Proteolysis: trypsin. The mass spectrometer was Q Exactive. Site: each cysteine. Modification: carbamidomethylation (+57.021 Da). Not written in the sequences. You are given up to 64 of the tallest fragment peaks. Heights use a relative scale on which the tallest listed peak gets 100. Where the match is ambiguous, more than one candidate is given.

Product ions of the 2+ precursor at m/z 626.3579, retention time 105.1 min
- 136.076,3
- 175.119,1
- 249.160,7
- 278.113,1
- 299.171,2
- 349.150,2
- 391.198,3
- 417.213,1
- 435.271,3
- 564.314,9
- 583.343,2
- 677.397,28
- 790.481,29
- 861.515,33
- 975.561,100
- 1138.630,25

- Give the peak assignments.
  175.119 -> y1, 435.271 -> y3, 564.314 -> y4, 677.397 -> y5, 790.481 -> y6, 861.515 -> y7, 975.561 -> y8, 1138.630 -> y9, 391.198 -> b3, 249.160 -> a2, 278.113 -> internal YN, 299.171 -> internal NAL, 349.150 -> internal YNA, 136.076 -> imm(Y)

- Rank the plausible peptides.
  IYNALIEFIR [almost certain]